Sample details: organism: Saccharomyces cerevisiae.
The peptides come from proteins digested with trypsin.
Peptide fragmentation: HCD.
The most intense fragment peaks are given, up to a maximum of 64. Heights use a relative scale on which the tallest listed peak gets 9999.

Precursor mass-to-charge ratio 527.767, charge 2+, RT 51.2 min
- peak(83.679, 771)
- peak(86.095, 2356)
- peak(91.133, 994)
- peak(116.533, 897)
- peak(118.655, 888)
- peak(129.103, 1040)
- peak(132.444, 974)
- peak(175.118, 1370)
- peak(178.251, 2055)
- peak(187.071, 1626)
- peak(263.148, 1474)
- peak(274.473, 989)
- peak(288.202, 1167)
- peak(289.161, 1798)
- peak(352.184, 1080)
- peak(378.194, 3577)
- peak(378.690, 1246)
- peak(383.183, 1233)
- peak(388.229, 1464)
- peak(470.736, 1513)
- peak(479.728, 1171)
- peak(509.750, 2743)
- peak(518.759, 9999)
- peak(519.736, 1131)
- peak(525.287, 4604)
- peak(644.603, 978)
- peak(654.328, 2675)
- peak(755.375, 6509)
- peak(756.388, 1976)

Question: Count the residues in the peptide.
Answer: A total of 9 residues.

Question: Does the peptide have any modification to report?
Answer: None.

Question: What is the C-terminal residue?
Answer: R, arginine.

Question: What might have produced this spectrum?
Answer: EGITEHVNR, 0.99

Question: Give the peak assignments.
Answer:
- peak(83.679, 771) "n/a"
- peak(86.095, 2356) "L/I immonium"
- peak(91.133, 994) "n/a"
- peak(116.533, 897) "n/a"
- peak(118.655, 888) "n/a"
- peak(129.103, 1040) "n/a"
- peak(132.444, 974) "n/a"
- peak(175.118, 1370) "y1"
- peak(178.251, 2055) "n/a"
- peak(187.071, 1626) "b2"
- peak(263.148, 1474) "y4(2+)"
- peak(274.473, 989) "n/a"
- peak(288.202, 1167) "n/a"
- peak(289.161, 1798) "y2"
- peak(352.184, 1080) "n/a"
- peak(378.194, 3577) "y6(2+)"
- peak(378.690, 1246) "n/a"
- peak(383.183, 1233) "n/a"
- peak(388.229, 1464) "y3"
- peak(470.736, 1513) "n/a"
- peak(479.728, 1171) "n/a"
- peak(509.750, 2743) "n/a"
- peak(518.759, 9999) "precursor-H2O(2+)"
- peak(519.736, 1131) "n/a"
- peak(525.287, 4604) "y4"
- peak(644.603, 978) "n/a"
- peak(654.328, 2675) "y5"
- peak(755.375, 6509) "y6"
- peak(756.388, 1976) "n/a"